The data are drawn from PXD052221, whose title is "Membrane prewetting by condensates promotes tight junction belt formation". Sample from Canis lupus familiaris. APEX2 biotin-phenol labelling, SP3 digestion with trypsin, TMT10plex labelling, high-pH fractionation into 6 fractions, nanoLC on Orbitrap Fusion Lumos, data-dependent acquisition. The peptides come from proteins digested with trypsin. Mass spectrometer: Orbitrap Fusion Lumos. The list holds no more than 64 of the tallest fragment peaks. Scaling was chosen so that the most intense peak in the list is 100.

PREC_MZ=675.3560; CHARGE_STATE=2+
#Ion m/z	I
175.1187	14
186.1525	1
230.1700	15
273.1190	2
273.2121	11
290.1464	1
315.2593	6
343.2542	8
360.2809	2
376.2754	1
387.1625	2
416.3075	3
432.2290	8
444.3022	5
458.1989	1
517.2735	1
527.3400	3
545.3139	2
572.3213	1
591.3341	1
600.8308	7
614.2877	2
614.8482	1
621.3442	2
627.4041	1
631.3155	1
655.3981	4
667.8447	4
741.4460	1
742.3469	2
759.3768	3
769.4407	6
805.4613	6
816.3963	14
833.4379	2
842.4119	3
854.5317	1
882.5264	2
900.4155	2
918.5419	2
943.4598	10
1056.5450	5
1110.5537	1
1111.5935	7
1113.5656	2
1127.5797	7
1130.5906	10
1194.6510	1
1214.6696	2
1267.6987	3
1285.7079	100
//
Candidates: {"[TMT6plex]-LTM[Oxidation]QNLNDR": "50%", "[TMT6plex]-ITM[Oxidation]QNLNDR": "50%"}
Precursor neutral mass: 1348.697 Da
Fragment ions, taking the likeliest candidate: 175.1187 -> y1, 290.1464 -> y2, 517.2735 -> y4, 631.3155 -> y5, 759.3768 -> y6, 343.2542 -> b1, 444.3022 -> b2, 591.3341 -> b3, 833.4379 -> b5, 273.1190 -> y2-NH3, 387.1625 -> y3-NH3, 614.2877 -> y5-NH3, 742.3469 -> y6-NH3, 842.4119 -> y7-CH4SO, 943.4598 -> y8-CH4SO, 527.3400 -> b3-CH4SO, 655.3981 -> b4-CH4SO, 769.4407 -> b5-CH4SO, 882.5264 -> b6-CH4SO, 1111.5935 -> b8-CH4SO, 315.2593 -> a1, 416.3075 -> a2, 230.1700 -> whole tag